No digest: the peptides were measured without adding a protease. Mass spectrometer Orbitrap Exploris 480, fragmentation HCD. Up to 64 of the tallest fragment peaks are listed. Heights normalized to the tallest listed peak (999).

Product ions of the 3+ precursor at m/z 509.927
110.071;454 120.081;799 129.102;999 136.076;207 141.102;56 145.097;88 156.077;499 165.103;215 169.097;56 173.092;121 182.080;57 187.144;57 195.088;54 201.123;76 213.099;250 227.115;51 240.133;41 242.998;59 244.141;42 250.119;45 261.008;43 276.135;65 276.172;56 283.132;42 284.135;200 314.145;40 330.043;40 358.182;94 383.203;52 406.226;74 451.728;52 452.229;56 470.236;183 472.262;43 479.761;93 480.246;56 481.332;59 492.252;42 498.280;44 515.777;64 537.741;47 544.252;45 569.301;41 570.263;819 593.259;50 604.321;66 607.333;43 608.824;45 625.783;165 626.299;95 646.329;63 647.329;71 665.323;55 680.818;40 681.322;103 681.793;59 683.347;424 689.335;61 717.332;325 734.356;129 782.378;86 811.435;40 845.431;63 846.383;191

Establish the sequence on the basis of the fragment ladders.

The precursor appears at m/z 509.927 with charge 3+; its neutral mass is 1526.759 Da.

y ladder as read from the C-terminus, with water plus a proton (19.018) as the base:
y1 156.077: +137.059 = H
y2 213.099: +57.022 = G
y3 284.135: +71.036 = A
y4 383.203: +99.068 = V
y5 470.236: +87.033 = S
y6 569.301: +99.065 = V
y 683.347: +114.046 = perhaps N, or G + G
y 811.435: +128.088 = K
MH+ minus the last y ion: 716.33 = an unread stretch

b series from the N-terminal end, starting value H+ (1.007):
b2 244.141: +243.134 = tentatively D + K, or R + S, order unknown
b3 358.182: +114.041 = N
b5 570.263: +212.081 = tentatively D + P, order unknown
b6 717.332: +147.069 = F
b7 845.431: +128.099 = K

These steps get as far as [gap 243.134]N[gap 212.081]FK[gap 114.046]VSVAGH, leaving the gaps open.

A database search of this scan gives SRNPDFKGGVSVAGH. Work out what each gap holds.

SR weighs 243.133, for the gap of 243.134.
PD weighs 212.080, for the gap of 212.081.
GG weighs 114.043, for the gap of 114.046.
Its calculated mass is 1526.759 Da, and the precursor gives 1526.759.

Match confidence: 0.99
What each peak is:
  110.071 immonium H
  120.081 immonium F
  156.077 y_1
  195.088 y_2-H2O
  213.099 y_2
  227.115 b_2-NH3
  244.141 b_2
  276.172 internal FK
  284.135 y_3
  358.182 b_3
  383.203 y_4
  406.226 y_9++
  451.728 b_8++
  452.229 y_5-H2O
  470.236 y_5
  479.761 y_10++
  569.301 y_6
  570.263 b_5
  683.347 y_8
  689.335 a_6
  717.332 b_6
  811.435 y_9
  845.431 b_7